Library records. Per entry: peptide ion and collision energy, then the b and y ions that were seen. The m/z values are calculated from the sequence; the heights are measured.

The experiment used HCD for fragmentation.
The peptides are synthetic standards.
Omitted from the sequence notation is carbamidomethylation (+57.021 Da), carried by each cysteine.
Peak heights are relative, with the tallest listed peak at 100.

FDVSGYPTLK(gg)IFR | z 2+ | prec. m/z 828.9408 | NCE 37
(175.119, 7%) <y1>; (263.103, 26%) <b2>; (322.187, 4%) <y2>; (362.171, 5%) <b3>; (435.271, 4%) <y3>; (494.801, 8%) <y7(2+)>; (506.225, 2%) <b5>; (677.409, 7%) <y4>; (790.493, 7%) <y5>; (891.541, 10%) <y6>;
(988.594, 100%) <y7>; (1151.657, 8%) <y8>; (1208.679, 20%) <y9>; (1295.711, 25%) <y10>; (1394.779, 2%) <y11>; (1509.806, 1%) <y12>

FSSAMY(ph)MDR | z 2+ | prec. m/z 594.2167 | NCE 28
(175.119, 20%) <y1>; (235.108, 27%) <b2>; (290.146, 2%) <y2>; (322.140, 3%) <b3>; (398.132, 20%) <y5(2+)>; (421.186, 9%) <y3>; (433.650, 13%) <y6(2+)>; (477.166, 12%) <y7(2+)>; (520.682, 2%) <y8(2+)>; (664.216, 39%) <y4>;
(795.257, 71%) <y5>; (866.294, 48%) <y6>; (953.326, 100%) <y7>; (1040.358, 52%) <y8>

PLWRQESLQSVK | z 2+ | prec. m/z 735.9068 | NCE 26
(147.113, 55%) <y1>; (246.181, 30%) <y2>; (333.213, 58%) <y3>; (449.233, 8%) <b7(2+)>; (461.272, 25%) <y4>; (553.325, 8%) <b4>; (569.804, 58%) <b9(2+)>; (574.356, 6%) <y5>; (613.320, 100%) <b10(2+)>; (630.838, 11%) <y10(2+)>;
(661.388, 32%) <y6>; (662.854, 11%) <b11(2+)>; (687.380, 8%) <y11(2+)>; (810.426, 34%) <b6>; (897.458, 17%) <b7>; (1010.542, 43%) <b8>; (1138.600, 55%) <b9>; (1225.632, 42%) <b10>; (1260.670, 6%) <y10>; (1324.701, 55%) <b11>